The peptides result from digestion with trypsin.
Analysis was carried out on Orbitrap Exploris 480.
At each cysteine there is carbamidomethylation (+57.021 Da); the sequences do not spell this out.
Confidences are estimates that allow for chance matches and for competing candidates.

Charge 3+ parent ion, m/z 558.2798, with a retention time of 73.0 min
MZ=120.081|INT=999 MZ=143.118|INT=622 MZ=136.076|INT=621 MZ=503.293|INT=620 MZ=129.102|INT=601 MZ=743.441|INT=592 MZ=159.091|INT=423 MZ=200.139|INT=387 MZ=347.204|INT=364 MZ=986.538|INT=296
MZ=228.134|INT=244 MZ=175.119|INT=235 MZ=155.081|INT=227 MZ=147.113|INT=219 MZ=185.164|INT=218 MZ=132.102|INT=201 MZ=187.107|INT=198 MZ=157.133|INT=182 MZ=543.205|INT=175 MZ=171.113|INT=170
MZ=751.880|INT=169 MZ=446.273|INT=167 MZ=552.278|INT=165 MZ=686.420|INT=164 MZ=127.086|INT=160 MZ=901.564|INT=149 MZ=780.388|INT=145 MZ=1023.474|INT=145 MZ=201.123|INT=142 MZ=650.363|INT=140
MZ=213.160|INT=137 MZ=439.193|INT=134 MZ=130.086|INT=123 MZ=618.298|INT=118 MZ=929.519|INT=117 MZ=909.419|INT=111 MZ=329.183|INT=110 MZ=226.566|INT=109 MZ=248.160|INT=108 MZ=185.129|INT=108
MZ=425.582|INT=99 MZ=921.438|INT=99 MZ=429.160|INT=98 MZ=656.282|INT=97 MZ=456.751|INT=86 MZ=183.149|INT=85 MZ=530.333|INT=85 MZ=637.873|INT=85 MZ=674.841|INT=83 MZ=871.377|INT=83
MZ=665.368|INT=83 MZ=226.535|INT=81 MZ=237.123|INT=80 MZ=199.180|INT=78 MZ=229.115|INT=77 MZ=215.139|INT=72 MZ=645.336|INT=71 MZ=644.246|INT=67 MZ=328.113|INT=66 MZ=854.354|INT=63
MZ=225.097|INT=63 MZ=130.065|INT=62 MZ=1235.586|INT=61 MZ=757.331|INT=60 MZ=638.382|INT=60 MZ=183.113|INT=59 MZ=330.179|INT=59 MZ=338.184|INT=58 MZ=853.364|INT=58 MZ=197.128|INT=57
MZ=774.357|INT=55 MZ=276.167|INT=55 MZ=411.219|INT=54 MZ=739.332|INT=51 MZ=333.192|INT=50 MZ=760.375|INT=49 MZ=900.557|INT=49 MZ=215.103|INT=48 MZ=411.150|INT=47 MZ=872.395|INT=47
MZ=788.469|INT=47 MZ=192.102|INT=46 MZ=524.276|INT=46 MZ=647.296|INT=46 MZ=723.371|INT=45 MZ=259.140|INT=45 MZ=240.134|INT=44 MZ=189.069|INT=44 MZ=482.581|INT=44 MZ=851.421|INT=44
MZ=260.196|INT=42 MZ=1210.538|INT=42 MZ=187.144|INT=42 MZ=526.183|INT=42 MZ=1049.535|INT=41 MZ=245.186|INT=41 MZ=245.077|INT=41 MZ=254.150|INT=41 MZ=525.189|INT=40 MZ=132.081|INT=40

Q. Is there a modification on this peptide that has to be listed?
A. None to report.

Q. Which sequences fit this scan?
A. DVSHILDENFGVATR [99%]

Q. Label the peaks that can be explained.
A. 120.081 (F immonium), 175.119 (y1), 187.107 (a2), 215.103 (b2), 228.134 (GVA internal), 259.140 (y2-17), 276.167 (y2), 329.183 (GVAT internal), 330.179 (y3-17), 338.184 (SHI internal), 347.204 (y3), 439.193 (b4), 446.273 (y4), 503.293 (y5), 552.278 (b5), 650.363 (y6), 665.368 (b6), 780.388 (b7), 1023.474 (b9), 1210.538 (b11-17)